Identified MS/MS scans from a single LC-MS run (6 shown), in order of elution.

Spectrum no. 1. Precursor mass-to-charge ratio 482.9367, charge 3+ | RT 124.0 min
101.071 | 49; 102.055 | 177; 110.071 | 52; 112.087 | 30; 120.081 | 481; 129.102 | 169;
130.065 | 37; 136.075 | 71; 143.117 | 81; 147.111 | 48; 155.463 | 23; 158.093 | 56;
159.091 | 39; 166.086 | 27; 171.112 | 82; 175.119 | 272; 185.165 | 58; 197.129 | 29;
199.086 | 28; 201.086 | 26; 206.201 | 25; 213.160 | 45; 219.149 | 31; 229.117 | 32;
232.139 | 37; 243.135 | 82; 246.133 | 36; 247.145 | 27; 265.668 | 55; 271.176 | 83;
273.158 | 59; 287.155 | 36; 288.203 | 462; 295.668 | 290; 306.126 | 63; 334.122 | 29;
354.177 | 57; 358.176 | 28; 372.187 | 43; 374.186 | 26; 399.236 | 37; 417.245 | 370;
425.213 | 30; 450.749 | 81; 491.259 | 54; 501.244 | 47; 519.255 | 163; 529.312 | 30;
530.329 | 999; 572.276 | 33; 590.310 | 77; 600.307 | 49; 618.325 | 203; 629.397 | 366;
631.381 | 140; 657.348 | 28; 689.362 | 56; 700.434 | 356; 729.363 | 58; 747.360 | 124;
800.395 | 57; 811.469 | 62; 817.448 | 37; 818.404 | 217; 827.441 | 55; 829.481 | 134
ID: GGKEFVEAVLELR
P(correct): 99%
Not ruled out: none found
Monoisotopic mass: 1445.7878 Da; Precursor mass error: +0.3 ppm; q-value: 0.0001; Protein match: Core histone macro-H2A.1 (Macroh2a1, Q9QZQ8); Organism: Mus musculus
Ion assignments: imm(E) = 102.055 | imm(R-NH3) = 112.087 | imm(F) = 120.081 | internal AV-CO = 143.117 | y1-NH3 = 158.093 | internal AV = 171.112 | y1 = 175.119 | internal VL-CO = 185.165 | internal EA = 201.086 | internal VL = 213.160 | internal FV-CO = 219.149 | internal VE = 229.117 | internal LE = 243.135 | internal FV = 247.145 | y4 2+ = 265.668 | y2-NH3 = 271.176 | y2 = 288.203 | b4-H2O = 354.177 | b4 = 372.187 | b7 2+ = 374.186 | y3-H2O = 399.236 | y3 = 417.245 | a5 = 491.259 | b5-H2O = 501.244 | b5 = 519.255 | y4 = 530.329 | b6-H2O = 600.307 | b6 = 618.325 | y5 = 629.397 | y6 = 700.434 | b7 = 747.360 | b8-H2O = 800.395 | y7-H2O = 811.469 | b8 = 818.404 | y7 = 829.481

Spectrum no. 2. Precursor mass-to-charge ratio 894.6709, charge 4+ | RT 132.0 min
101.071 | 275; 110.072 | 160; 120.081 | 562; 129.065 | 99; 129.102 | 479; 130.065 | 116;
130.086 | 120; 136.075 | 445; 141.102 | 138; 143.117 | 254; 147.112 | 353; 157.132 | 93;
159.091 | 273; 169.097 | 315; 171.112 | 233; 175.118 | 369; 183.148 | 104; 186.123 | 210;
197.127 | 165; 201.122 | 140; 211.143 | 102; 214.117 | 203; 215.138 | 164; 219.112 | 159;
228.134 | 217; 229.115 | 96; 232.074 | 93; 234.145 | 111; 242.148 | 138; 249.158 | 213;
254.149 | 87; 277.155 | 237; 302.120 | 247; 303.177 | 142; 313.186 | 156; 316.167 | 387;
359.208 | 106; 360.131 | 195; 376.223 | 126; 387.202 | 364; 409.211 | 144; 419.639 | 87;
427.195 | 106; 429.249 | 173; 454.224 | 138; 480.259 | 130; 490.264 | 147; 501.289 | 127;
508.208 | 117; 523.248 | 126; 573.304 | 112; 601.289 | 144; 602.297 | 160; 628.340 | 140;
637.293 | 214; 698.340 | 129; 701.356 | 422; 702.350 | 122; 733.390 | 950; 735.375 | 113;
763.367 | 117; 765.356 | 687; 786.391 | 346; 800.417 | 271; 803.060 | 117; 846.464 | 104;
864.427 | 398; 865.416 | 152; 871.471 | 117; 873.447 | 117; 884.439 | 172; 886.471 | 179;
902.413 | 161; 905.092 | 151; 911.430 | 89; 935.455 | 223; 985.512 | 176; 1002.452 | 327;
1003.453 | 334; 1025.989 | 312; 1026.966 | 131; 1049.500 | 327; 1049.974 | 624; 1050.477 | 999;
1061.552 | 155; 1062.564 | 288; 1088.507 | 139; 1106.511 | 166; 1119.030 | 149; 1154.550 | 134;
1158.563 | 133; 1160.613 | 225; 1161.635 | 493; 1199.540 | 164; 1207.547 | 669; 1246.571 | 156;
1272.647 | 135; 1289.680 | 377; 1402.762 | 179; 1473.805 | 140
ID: GLATFC(+57.02)LDKDALRDEYDDLSDLNAVQM(+15.99)ESVR
P(correct): 90%
Not ruled out: none found
Monoisotopic mass: 3574.6556 Da; Precursor mass error: -0.3 ppm; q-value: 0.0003; Protein match: Membrane-associated progesterone receptor component 2 (Pgrmc2, Q80UU9); Organism: Mus musculus
Ion assignments: imm(Q) = 101.071 | imm(F) = 120.081 | imm(Y) = 136.075 | a2 = 143.117 | b2 = 171.112 | y1 = 175.118 | b3 = 242.148 | b5 = 490.264 | y5 = 637.293 | y6-CH4SO = 701.356 | b7 = 763.367 | y6 = 765.356 | y7 = 864.427 | y8 = 935.455 | y9 = 1049.500 | b18 2+ = 1049.974 | b18 2+ isotope = 1050.477 | b19 2+ = 1106.511 | b21 2+ = 1207.547
Probably mixed in: APFALQVNTLPLNFDK [z=2] - y1 = 147.112 | b2 = 169.097 | b4 = 387.202 | y4 = 523.248 | b6 = 628.340 | y6 = 733.390 | y7 = 846.464 | y9 = 1061.552

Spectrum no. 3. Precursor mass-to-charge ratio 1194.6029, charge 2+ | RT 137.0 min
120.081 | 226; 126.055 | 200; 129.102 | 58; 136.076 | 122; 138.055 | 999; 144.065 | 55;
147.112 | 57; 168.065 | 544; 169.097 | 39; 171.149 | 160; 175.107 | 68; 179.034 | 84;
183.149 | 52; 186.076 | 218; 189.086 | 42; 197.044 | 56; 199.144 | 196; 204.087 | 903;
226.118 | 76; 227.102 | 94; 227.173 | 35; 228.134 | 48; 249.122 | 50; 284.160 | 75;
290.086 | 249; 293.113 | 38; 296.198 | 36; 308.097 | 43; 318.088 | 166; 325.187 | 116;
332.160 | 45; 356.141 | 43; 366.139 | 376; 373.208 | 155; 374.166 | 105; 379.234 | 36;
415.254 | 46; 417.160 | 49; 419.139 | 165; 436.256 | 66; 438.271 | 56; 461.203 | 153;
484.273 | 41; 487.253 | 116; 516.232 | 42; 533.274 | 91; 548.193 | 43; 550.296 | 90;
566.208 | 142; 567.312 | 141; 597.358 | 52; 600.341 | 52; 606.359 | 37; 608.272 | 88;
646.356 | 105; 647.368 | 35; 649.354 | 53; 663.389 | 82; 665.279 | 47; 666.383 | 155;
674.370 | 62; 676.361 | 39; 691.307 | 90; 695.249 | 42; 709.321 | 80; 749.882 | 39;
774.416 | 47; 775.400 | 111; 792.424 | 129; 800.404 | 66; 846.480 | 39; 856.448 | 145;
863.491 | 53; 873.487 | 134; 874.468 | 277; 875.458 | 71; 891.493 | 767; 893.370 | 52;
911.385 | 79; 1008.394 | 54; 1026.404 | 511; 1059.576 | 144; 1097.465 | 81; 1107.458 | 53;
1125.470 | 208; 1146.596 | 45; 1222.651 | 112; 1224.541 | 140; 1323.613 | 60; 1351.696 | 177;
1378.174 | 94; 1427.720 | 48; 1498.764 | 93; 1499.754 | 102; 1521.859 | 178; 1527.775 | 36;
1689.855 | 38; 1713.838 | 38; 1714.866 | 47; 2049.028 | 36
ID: GPAPLNLEVPAYEFTSDDVVVVG
P(correct): 98%
Not ruled out: none found
Monoisotopic mass: 2387.1897 Da; Precursor mass error: +0.7 ppm; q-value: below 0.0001; Protein match: Cytochrome b-c1 complex subunit Rieske, mitochondrial (Uqcrfs1, Q9CR68); Organism: Mus musculus
Ion assignments: imm(F) = 120.081 | imm(Y) = 136.076 | y2 = 175.107 | b3 = 226.118 | internal PLN = 325.187 | internal PAY = 332.160 | internal PAPL = 379.234 | internal SDDV = 417.160 | internal TSDD = 419.139 | b5 = 436.256 | internal PLNL = 438.271 | internal PAYE = 461.203 | b6-NH3 = 533.274 | b6 = 550.296 | internal PLNLE = 567.312 | internal PAPLNL = 606.359 | internal PAYEF = 608.272 | b7-NH3 = 646.356 | b7 = 663.389 | internal PLNLEV = 666.383 | internal PAYEFT = 709.321 | b8-H2O = 774.416 | b8-NH3 = 775.400 | b8 = 792.424 | b9-H2O = 873.487 | b9-NH3 = 874.468 | b9 = 891.493 | b11 = 1059.576 | b12 = 1222.651 | b13 = 1351.696 | b14 = 1498.764 | y19-NH3 = 2049.028

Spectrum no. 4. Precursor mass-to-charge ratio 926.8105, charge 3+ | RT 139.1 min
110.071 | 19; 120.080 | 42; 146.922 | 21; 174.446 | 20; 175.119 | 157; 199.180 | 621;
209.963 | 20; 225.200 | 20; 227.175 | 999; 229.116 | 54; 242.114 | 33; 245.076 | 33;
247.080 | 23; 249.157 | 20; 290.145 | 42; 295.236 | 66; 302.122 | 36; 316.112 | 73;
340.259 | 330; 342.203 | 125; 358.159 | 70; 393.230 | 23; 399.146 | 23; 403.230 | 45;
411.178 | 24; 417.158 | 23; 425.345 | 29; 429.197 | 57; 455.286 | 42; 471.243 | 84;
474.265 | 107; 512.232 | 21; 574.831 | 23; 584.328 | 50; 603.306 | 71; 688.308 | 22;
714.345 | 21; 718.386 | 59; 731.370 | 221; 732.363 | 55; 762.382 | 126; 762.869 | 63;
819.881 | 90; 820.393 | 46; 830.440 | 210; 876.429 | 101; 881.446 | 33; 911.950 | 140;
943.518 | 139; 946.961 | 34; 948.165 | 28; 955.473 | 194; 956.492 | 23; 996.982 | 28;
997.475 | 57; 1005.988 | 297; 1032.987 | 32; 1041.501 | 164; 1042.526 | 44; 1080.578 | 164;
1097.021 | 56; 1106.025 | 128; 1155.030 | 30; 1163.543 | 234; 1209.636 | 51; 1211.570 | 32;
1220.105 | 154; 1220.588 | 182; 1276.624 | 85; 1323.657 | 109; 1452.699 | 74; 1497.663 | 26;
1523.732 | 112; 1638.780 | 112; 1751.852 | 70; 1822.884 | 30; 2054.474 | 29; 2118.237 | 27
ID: ILLLDEATSALDAENEHLVQEALDR
P(correct): 99%
Not ruled out: none found
Monoisotopic mass: 2777.4083 Da; Precursor mass error: +0.5 ppm; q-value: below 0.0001; Protein match: ATP-binding cassette sub-family B member 10, mitochondrial (Abcb10, Q9JI39); Organism: Mus musculus
Ion assignments: imm(H) = 110.071 | y1 = 175.119 | a2 = 199.180 | b2 = 227.175 | internal LD = 229.116 | internal DE = 245.076 | y2 = 290.145 | internal DEA = 316.112 | b3 = 340.259 | internal LLD = 342.203 | internal LDE = 358.159 | y3 = 403.230 | internal DEAT = 417.158 | internal LDEA = 429.197 | internal LLLD = 455.286 | internal LLDE = 471.243 | y4 = 474.265 | y5 = 603.306 | y6-NH3 = 714.345 | y6 = 731.370 | y13 2+ = 762.382 | y14 2+ = 819.881 | y7 = 830.440 | y15 2+ = 876.429 | y16 2+ = 911.950 | y8 = 943.518 | y17-NH3 2+ = 946.961 | y17 2+ = 955.473 | y18-H2O 2+ = 996.982 | y18-NH3 2+ = 997.475 | y18 2+ = 1005.988 | y19-NH3 2+ = 1032.987 | y19 2+ = 1041.501 | y9 = 1080.578 | y20-H2O 2+ = 1097.021 | y20 2+ = 1106.025 | y21-NH3 2+ = 1155.030 | y21 2+ = 1163.543 | y10 = 1209.636 | y22-NH3 2+ = 1211.570 | y23 2+ = 1276.624 | y11 = 1323.657 | y12 = 1452.699 | y13 = 1523.732 | y14 = 1638.780 | y15 = 1751.852 | y16 = 1822.884

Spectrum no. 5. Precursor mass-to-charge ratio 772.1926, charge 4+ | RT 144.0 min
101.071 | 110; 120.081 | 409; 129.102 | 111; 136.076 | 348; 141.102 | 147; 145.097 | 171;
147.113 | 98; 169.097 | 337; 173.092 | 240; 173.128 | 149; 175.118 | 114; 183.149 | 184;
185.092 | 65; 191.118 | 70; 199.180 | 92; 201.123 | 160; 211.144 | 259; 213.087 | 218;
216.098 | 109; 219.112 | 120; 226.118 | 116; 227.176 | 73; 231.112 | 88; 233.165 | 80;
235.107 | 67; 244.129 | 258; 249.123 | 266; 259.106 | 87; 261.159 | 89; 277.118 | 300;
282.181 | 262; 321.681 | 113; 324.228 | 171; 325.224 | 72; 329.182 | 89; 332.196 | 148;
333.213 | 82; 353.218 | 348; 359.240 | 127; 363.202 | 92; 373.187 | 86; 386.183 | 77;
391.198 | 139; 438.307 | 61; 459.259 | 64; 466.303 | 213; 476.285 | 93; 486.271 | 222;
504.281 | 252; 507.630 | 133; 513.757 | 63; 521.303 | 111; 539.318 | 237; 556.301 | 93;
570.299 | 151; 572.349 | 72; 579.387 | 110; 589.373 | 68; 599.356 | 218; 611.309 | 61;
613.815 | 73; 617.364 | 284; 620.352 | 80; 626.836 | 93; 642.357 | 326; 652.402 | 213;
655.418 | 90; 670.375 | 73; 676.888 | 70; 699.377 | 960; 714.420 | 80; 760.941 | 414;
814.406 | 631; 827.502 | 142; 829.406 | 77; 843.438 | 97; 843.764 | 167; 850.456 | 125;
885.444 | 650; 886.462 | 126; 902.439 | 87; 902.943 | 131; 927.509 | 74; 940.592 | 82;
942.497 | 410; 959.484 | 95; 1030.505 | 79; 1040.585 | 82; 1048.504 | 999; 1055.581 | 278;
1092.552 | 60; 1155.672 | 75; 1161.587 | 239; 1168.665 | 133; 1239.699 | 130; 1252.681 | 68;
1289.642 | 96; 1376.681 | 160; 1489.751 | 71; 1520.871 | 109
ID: LSPDPC(+57.02)KPLAFLLIPAIAILGNTHTVSVK
P(correct): 90%
Not ruled out: none found
Monoisotopic mass: 3084.7409 Da; Precursor mass error: +0.1 ppm; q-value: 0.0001; Protein match: GPI inositol-deacylase (Pgap1, Q3UUQ7); Organism: Mus musculus
Ion assignments: imm(F) = 120.081 | y1-H2O = 129.102 | y1 = 147.113 | a2 = 173.128 | b2 = 201.123 | y3 = 333.213 | y15 3+ = 507.630 | b11 2+ = 613.815 | y12 2+ = 620.352 | y15 2+ = 760.941 | y9 = 942.497 | y10 = 1055.581 | y11 = 1168.665 | y12 = 1239.699 | y15 = 1520.871

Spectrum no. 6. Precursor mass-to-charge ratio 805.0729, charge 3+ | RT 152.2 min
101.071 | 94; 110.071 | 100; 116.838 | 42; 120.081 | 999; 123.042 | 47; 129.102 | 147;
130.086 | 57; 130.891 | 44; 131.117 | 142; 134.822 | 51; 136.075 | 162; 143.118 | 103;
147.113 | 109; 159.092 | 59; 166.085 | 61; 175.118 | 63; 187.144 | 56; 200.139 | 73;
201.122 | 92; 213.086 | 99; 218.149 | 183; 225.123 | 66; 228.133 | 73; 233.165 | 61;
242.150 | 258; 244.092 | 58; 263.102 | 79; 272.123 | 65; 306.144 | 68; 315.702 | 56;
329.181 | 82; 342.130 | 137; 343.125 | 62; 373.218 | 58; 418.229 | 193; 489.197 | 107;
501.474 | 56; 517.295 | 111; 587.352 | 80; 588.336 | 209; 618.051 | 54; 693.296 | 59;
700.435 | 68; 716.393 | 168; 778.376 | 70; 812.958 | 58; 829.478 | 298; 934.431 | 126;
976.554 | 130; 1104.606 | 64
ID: IQPDEFFGIFDQFLQAVAEAK
P(correct): 99%
Not ruled out: none found
Monoisotopic mass: 2412.2002 Da; Precursor mass error: -1.4 ppm; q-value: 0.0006; Protein match: Disheveled-associated activator of morphogenesis 1 (Daam1, Q8BPM0); Organism: Mus musculus
Ion assignments: imm(Q) = 101.071 | imm(F) = 120.081 | y1-H2O = 129.102 | y1-NH3 = 130.086 | y1 = 147.113 | y2-H2O = 200.139 | y2-NH3 = 201.122 | internal PD = 213.086 | y2 = 218.149 | b2-NH3 = 225.123 | b2 = 242.150 | internal DQ = 244.092 | internal FD = 263.102 | internal AEA = 272.123 | y3-H2O = 329.181 | internal PDE = 342.130 | y4 = 418.229 | internal PDEF = 489.197 | y5 = 517.295 | y6 = 588.336 | y7 = 716.393 | y8 = 829.478 | b8 = 934.431 | y9 = 976.554 | y10 = 1104.606

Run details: The sample analysed here came from Mus musculus. Sample conditions: genotype: wild type; material: spleen; extract: integral membrane fraction (carbonate-extracted); time: adult. The proteins were cleaved with trypsin.